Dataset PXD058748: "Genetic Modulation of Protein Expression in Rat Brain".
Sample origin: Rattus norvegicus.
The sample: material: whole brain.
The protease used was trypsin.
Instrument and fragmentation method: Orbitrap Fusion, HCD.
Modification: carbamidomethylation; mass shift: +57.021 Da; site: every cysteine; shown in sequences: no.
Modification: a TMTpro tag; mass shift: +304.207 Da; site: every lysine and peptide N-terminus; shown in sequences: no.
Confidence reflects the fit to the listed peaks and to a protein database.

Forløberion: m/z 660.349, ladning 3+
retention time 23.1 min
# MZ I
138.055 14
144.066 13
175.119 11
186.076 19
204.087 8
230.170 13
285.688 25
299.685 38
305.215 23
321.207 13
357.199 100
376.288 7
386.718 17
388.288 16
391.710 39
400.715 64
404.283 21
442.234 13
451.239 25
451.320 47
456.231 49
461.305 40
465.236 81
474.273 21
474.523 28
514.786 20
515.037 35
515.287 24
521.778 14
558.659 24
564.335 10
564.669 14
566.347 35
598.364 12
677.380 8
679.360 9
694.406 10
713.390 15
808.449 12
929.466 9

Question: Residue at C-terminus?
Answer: Lysine, symbol K.

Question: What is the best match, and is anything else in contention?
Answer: VGHDSELENQDK
P(correct): 99%
Close rivals: none

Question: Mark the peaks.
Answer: 451.320: y1+ +K; 566.347: y2+ +D; 694.406: y3+ +Q; 808.449: y4+ +N; 404.283: b1+ +V; 461.305: b2+ +G; 598.364: b3+ +H; 299.685: b3++; 713.390: b4+ +D; 357.199: b4++; 400.715: b5++ +S; 929.466: b6+ +E; 465.236: b6++; 521.778: b7++ +L; 677.380: y3-NH3+; 391.710: b5-H2O++; 456.231: b6-H2O++; 376.288: a1+; 305.215: cleaved tag

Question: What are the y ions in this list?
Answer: y1, y2, y3 and y4.

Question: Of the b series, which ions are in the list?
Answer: b1, b2, b3, b4, b5, b6 and b7.

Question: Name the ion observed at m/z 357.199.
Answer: It is b4++ at m/z 357.199: the first 4 residues (VGHD), charge 2+.

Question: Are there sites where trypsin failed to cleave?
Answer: No missed sites.